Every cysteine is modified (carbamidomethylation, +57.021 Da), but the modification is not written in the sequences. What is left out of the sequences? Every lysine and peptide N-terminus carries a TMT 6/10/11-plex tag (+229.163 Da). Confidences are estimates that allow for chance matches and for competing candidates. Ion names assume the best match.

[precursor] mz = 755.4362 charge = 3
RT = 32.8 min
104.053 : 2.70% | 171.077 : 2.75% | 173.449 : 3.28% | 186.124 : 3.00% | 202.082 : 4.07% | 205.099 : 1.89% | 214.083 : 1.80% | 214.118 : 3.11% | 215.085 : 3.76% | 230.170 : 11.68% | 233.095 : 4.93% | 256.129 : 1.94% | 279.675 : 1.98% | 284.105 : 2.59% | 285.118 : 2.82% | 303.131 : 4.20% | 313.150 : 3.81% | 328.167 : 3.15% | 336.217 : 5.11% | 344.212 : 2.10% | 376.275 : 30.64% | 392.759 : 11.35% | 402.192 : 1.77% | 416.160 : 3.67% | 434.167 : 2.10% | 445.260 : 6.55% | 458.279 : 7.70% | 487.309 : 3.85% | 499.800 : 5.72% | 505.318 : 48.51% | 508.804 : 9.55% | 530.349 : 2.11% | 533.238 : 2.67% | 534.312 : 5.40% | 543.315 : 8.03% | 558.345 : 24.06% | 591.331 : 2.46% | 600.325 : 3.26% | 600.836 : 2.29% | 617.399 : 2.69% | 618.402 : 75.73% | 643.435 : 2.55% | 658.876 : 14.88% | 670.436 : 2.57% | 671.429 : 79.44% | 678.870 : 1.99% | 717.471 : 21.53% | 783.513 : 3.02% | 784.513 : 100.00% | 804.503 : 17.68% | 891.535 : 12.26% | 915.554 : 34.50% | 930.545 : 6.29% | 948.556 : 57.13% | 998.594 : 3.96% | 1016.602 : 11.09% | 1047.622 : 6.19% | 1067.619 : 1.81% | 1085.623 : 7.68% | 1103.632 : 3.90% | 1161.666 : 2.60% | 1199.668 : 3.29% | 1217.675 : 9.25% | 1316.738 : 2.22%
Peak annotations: y1 +K at 376.275; y2 +E at 505.318; y3 +I at 618.402; y4 +V at 717.471; y5 +S at 804.503; y6 +S at 891.535; y7 +G at 948.556; y8 +V at 1047.622; y9 +N at 1161.666; b1 +N at 344.212; b2 +T at 445.260; b3 +L at 558.345; b4 +L at 671.429; b5 +I at 784.513; b6 +M at 915.554; b7 +T at 1016.602; b8 +S at 1103.632; b9 +N at 1217.675; b10 +V at 1316.738; y2-18 at 487.309; y7-18 at 930.545; b7-18 at 998.594; b8-18 at 1085.623; b9-18 at 1199.668; a3 at 530.349; a4 at 643.435; internal NV-28 at 186.124; internal SN at 202.082; internal MT-28 at 205.099; internal NV at 214.118; internal MT-18 at 215.085; internal MT at 233.095; internal TSN-18 at 285.118; internal TSN at 303.131; internal MTSN at 434.167; imm M at 104.053; intact tag at 230.170
Best candidate: NTLLIMTSNVGSSVIEK 0.99
Molecular formula: C93[13C]8H176N22[15N]2O31S
Bond coverage: 16 of 16

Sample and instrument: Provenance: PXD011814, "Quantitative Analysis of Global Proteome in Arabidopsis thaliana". Organism: Arabidopsis thaliana. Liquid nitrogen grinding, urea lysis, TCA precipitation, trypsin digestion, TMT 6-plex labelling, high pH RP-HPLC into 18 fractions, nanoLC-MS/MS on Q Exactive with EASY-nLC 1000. Conditions of this sample: material: seedling. Enzymatic digestion was performed using trypsin. For these measurements the instrument was Q Exactive and fragmentation was done by HCD.